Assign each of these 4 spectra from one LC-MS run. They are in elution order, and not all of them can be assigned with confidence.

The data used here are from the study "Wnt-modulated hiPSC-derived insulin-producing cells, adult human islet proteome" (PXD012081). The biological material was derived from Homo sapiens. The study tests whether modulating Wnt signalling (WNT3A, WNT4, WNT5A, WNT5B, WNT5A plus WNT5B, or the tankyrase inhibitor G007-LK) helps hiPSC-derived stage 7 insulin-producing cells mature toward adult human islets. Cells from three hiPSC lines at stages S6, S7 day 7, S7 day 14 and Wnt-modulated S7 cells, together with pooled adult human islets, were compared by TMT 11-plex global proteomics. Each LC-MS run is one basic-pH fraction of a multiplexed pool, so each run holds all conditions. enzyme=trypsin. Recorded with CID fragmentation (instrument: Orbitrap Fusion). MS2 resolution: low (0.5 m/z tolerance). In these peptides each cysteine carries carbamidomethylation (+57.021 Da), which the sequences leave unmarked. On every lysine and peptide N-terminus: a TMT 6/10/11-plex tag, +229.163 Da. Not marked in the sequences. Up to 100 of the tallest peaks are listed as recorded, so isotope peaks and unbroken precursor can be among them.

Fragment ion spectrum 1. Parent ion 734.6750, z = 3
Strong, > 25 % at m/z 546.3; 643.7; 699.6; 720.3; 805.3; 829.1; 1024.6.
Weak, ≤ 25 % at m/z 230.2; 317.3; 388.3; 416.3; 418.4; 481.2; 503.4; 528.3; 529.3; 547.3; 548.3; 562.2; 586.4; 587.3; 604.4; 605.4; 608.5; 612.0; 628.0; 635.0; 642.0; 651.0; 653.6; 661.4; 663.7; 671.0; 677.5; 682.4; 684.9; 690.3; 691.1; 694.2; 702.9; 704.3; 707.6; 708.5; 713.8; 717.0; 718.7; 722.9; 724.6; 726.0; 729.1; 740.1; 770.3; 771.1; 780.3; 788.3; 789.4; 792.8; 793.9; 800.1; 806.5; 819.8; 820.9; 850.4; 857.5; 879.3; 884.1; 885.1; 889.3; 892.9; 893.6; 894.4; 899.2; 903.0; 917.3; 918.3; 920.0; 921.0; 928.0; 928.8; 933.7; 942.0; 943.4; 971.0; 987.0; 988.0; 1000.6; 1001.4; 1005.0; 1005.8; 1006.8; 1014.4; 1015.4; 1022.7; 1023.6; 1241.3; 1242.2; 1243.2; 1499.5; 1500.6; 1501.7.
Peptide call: SVSTPSEAGSQDSGDGAVGSR + a sodium ion in place of a proton (+21.982 Da) (site open), strong
Protein's organism: Homo sapiens
Peak identities:
317.3	b(1)
416.3	b(2)
503.4	b(3)
529.3	y(6)-17
546.3	y(6)
547.3	y(6)+i
586.4	b(4)-18
587.3	b(4)-18+i
604.4	b(4)
605.4	b(4)+i
642.0	b(11)^2
661.4	y(7)
699.6	b(12)^2
800.1	y(17)^2
805.3	y(9)
819.8	b(15)-18^2
829.1	b(15)^2
857.5	b(16)^2
892.9	b(17)^2
943.4	y(20)^2
971.0	b(19)^2
1014.4	b(20)^2
1501.7	y(16)

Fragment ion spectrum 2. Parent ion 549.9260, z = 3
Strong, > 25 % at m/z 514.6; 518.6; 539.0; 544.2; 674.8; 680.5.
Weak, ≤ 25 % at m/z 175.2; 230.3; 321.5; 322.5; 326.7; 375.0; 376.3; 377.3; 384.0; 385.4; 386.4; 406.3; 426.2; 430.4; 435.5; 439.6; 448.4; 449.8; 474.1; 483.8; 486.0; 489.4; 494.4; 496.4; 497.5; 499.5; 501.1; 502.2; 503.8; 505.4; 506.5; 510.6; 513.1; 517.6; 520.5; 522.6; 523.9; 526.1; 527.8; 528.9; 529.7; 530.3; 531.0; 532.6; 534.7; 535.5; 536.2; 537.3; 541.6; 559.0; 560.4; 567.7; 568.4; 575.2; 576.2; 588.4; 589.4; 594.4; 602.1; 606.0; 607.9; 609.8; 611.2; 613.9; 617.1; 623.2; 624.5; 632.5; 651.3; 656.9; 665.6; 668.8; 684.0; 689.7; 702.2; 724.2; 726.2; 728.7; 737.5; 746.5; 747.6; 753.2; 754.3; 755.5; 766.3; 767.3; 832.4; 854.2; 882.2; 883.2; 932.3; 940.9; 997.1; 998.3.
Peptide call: CFSEEN[+0.9840]HEPLR, very strong
Precursor error: +0.0 ppm; Cleavages seen: 7 of 10; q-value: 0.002; Protein's organism: Homo sapiens
Peak identities:
175.2	y(1)
385.4	y(3)
386.4	y(3)+i
448.4	y(7)^2
499.5	b(6)^2
503.8	y(8)-18^2
514.6	y(4)
537.3	b(2)
544.2	p-18^3
567.7	b(7)^2
623.2	b(8)-18^2
632.5	b(8)^2
680.5	b(9)^2
753.2	b(4)
754.3	b(4)+i

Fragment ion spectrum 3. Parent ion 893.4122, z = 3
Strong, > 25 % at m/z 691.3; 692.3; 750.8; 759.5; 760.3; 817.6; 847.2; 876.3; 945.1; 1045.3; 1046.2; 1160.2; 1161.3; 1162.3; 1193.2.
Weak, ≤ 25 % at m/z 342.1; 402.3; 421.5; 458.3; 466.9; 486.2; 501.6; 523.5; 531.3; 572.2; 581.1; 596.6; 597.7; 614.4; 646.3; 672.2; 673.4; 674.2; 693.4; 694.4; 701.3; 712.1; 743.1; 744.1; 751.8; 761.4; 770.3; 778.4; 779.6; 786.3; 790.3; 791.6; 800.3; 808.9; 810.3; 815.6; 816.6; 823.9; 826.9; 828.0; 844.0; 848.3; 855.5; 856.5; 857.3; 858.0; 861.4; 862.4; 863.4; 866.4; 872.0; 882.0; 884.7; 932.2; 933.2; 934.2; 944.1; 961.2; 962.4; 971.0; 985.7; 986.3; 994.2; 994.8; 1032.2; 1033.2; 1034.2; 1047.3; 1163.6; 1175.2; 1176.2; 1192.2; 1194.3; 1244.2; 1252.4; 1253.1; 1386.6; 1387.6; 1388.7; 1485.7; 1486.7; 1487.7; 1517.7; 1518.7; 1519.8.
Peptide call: DINECALDPEVCANGVCENLR as its M+1 isotope, strong; alternatively DINECALDPEVCAN[+0.9840]GVCENLR, very weak
The 1 Da shift has two readings: isotope or deamidation.
Cleavages seen: 16 of 20; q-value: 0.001; Protein's organism: Homo sapiens
Peak identities, taking the likeliest candidate:
458.3	b(2)
531.3	y(4)
572.2	b(3)
596.6	y(10)^2
646.3	y(11)^2
691.3	y(5)
701.3	b(4)
743.1	b(11)^2
759.5	y(13)^2
790.3	y(6)
816.6	y(14)^2
847.2	y(7)
848.3	y(7)+i
861.4	b(5)
862.4	b(5)+i
932.2	b(6)
933.2	b(6)+i
961.2	y(8)
994.2	b(16)^2
1032.2	y(9)
1033.2	y(9)+i
1045.3	b(7)
1160.2	b(8)
1175.2	y(10)-17
1192.2	y(10)
1252.4	b(20)^2
1386.6	b(10)
1387.6	b(10)+i
1485.7	b(11)

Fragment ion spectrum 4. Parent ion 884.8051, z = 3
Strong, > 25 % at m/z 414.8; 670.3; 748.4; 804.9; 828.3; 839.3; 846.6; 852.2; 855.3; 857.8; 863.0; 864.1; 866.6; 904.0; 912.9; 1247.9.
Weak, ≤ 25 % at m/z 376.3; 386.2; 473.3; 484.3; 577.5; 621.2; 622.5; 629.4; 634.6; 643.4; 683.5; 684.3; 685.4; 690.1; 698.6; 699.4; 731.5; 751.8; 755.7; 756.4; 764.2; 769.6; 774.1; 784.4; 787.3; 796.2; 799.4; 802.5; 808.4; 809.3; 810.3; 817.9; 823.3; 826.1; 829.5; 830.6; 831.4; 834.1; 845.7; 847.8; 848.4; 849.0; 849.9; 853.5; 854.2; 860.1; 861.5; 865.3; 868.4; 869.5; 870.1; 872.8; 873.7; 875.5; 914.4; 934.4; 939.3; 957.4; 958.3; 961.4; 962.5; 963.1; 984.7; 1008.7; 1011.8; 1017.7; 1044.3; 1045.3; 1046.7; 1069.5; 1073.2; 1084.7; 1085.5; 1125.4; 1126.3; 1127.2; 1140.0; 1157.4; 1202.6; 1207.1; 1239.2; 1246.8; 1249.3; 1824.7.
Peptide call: SS[+79.9663]PKSEIEVISEPPEEK, moderate; alternatively S[+79.9663]SPKSEIEVISEPPEEK, very weak; alternatively SSPKS[+79.9663]EIEVISEPPEEK, very weak
Too few site-determining ions to place the modification firmly.
Protein's organism: Homo sapiens
Peak identities, taking the likeliest candidate:
376.3	y(1)
386.2	b(2)-98
414.8	y(5)^2
484.3	b(2)
634.6	b(7)^2 or y(3)
731.5	y(4)
748.4	b(9)^2
756.4	b(10)-98^2
799.4	b(11)-98^2
804.9	b(10)^2
828.3	y(5)
829.5	y(5)+i
839.3	b(11)-18^2
848.4	b(11)^2
852.2	p-98^3
857.8	y(13)^2
904.0	b(12)-18^2
912.9	b(12)^2
957.4	y(6)
958.3	y(6)+i
961.4	b(14)-98^2 or b(13)^2
1824.7	b(12)